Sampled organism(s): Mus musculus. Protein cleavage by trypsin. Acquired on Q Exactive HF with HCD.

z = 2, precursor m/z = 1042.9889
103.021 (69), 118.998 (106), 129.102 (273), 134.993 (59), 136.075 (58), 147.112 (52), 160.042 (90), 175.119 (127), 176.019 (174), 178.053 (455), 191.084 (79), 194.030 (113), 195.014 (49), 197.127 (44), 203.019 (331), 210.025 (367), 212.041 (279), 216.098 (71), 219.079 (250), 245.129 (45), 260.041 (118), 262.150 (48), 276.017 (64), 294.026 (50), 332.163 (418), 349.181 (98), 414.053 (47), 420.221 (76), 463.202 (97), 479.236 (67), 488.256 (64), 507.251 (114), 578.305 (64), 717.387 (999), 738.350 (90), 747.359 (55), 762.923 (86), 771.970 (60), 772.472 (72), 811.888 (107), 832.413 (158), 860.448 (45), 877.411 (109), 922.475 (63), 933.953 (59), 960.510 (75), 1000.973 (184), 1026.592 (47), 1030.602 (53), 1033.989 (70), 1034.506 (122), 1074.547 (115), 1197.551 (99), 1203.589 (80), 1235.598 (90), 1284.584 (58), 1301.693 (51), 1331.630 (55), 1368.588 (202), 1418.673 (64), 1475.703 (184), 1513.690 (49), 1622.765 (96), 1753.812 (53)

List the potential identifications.
SMIMFGSQENKDPLSASSR
Certainty: 0.99

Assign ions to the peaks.
* 175.119 = y1
* 191.084 = a2
* 216.098 = int. SQ
* 219.079 = b2
* 245.129 = int. MI
* 262.150 = y2
* 332.163 = b3
* 349.181 = y3
* 420.221 = y4
* 463.202 = b4
* 507.251 = y5
* 717.387 = y7
* 738.350 = y14^2
* 811.888 = y15^2
* 832.413 = y8
* 877.411 = y16^2
* 933.953 = y17^2
* 960.510 = y9
* 1033.989 = p-18^2
* 1074.547 = y10
* 1203.589 = y11
* 1368.588 = b12
* 1418.673 = y13
* 1475.703 = y14
* 1622.765 = y15
* 1753.812 = y16

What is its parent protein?
E3 ubiquitin-protein ligase UBR5 (Ubr5, Q80TP3), residues 1335 to 1353.

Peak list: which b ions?
b2, b3, b4 and b12.

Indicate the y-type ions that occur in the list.
y1, y2, y3, y4, y5, y7, y8, y9, y10, y11, y13, y14, y15, y16 and y17.

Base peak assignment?
At m/z 717.387: y7, corresponding to the last 7 residues (PLSASSR), charge 1+.